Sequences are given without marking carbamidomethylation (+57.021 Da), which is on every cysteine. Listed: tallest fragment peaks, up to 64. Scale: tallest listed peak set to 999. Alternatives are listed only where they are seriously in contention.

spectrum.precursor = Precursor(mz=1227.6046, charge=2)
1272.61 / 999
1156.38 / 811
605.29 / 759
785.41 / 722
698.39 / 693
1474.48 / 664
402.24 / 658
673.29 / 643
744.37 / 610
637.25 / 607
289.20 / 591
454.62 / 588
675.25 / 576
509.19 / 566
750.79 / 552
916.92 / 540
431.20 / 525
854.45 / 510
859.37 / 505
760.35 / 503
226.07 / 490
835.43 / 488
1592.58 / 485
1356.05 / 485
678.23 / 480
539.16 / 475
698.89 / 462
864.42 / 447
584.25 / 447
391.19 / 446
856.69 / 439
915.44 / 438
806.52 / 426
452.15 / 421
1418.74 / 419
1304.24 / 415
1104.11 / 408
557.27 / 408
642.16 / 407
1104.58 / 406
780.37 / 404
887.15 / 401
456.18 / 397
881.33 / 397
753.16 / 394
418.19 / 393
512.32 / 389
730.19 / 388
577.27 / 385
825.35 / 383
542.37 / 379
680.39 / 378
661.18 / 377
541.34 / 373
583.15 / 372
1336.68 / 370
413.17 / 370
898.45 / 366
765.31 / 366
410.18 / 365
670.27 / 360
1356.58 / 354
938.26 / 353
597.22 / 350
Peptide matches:
- FTLM[Oxidation]DGAFHPVDSSAIAFEIAAK, 90%
Modified residues: oxidation on M4; Molecular formula: C112H168N26O34S; Error: +0.4 ppm; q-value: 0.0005; Protein: Elongation factor G 2 (fusA2, Q10W80); Protein positions: 562-584; Organism: Trichodesmium erythraeum; Measured neutral mass: 2453.195 Da; Order not shown by the fragments: F1-M4, D5-H9, P10-A15, I16-A17, F18-E19, A21-K23
Fragment ions:
1272.61 / 999 [?]
1156.38 / 811 [?]
605.29 / 759 [?]
785.41 / 722 [?]
698.39 / 693 [?]
1474.48 / 664 [?]
402.24 / 658 [y4]
673.29 / 643 [?]
744.37 / 610 [?]
637.25 / 607 [?]
289.20 / 591 [y3]
454.62 / 588 [?]
675.25 / 576 [?]
509.19 / 566 [b4]
750.79 / 552 [?]
916.92 / 540 [?]
431.20 / 525 [?]
854.45 / 510 [?]
859.37 / 505 [?]
760.35 / 503 [?]
226.07 / 490 [?]
835.43 / 488 [?]
1592.58 / 485 [b15]
1356.05 / 485 [?]
678.23 / 480 [y6]
539.16 / 475 [?]
698.89 / 462 [?]
864.42 / 447 [?]
584.25 / 447 [?]
391.19 / 446 [?]
856.69 / 439 [?]
915.44 / 438 [?]
806.52 / 426 [?]
452.15 / 421 [?]
1418.74 / 419 [y14]
1304.24 / 415 [?]
1104.11 / 408 [?]
557.27 / 408 [?]
642.16 / 407 [?]
1104.58 / 406 [?]
780.37 / 404 [?]
887.15 / 401 [?]
456.18 / 397 [?]
881.33 / 397 [b8-H2O]
753.16 / 394 [?]
418.19 / 393 [?]
512.32 / 389 [?]
730.19 / 388 [?]
577.27 / 385 [?]
825.35 / 383 [?]
542.37 / 379 [?]
680.39 / 378 [?]
661.18 / 377 [?]
541.34 / 373 [?]
583.15 / 372 [?]
1336.68 / 370 [?]
413.17 / 370 [?]
898.45 / 366 [?]
765.31 / 366 [?]
410.18 / 365 [?]
670.27 / 360 [?]
1356.58 / 354 [?]
938.26 / 353 [?]
597.22 / 350 [?]

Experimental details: Origin (species): Trichodesmium erythraeum IMS101. Sample details: strain: IMS101. The proteins were cleaved with trypsin. For these measurements the instrument was Orbitrap Fusion. Fragments were measured at unit resolution, so match them within 0.5 m/z.